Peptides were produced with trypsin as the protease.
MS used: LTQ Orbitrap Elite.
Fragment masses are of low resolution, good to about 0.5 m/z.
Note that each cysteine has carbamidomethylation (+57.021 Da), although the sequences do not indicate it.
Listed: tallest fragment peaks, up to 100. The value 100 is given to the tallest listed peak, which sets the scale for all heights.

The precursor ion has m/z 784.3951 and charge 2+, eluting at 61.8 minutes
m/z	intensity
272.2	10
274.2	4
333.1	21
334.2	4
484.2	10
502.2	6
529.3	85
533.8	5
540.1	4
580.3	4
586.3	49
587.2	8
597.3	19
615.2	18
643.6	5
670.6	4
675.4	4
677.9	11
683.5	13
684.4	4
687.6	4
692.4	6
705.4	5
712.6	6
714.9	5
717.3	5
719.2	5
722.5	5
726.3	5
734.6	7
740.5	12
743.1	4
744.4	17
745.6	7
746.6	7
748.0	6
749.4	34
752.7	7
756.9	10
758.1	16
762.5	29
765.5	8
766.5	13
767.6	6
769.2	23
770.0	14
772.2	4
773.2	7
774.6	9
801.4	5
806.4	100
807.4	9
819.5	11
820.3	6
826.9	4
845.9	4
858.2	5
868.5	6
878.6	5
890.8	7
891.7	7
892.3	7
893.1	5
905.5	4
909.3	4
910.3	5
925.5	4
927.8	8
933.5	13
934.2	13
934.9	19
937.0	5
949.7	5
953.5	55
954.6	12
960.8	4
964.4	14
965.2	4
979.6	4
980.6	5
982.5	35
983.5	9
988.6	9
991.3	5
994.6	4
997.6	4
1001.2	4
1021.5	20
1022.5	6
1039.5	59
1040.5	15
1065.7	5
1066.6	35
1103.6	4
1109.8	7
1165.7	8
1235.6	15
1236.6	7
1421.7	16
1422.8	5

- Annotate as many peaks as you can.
  274.2 [b3], 333.1 [y2], 484.2 [b5-18], 502.2 [b5], 529.3 [y4], 533.8 [y9^2], 586.3 [y5], 587.2 [y5 M+1], 597.3 [b6-18], 615.2 [b6], 705.4 [y12^2], 744.4 [b7-18], 745.6 [b7-18 M+1], 749.4 [y6], 762.5 [b7], 801.4 [b8-18], 806.4 [y7], 807.4 [y7 M+1], 819.5 [b8], 820.3 [b8 M+1], 953.5 [y8], 954.6 [y8 M+1], 964.4 [b9-18], 965.2 [b9-18 M+1], 982.5 [b9], 983.5 [b9 M+1], 1021.5 [b10-18], 1022.5 [b10-18 M+1], 1039.5 [b10], 1040.5 [b10 M+1], 1066.6 [y9], 1165.7 [y10], 1235.6 [b12], 1236.6 [b12 M+1], 1421.7 [b13], 1422.8 [b13 M+1]

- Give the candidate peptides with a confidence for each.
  {"SADEVLFGYGPVWK": "99%"}

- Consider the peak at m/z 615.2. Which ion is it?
  m/z 615.2 is labelled b6, which refers to the first 6 residues (SADEVL), charge 1+.

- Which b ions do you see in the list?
  b3, b5, b6, b7, b8, b9, b10, b12 and b13.

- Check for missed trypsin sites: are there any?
  It has none.

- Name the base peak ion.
  Identity of m/z 806.4: y7 - the last 7 residues (GYGPVWK), charge 1+.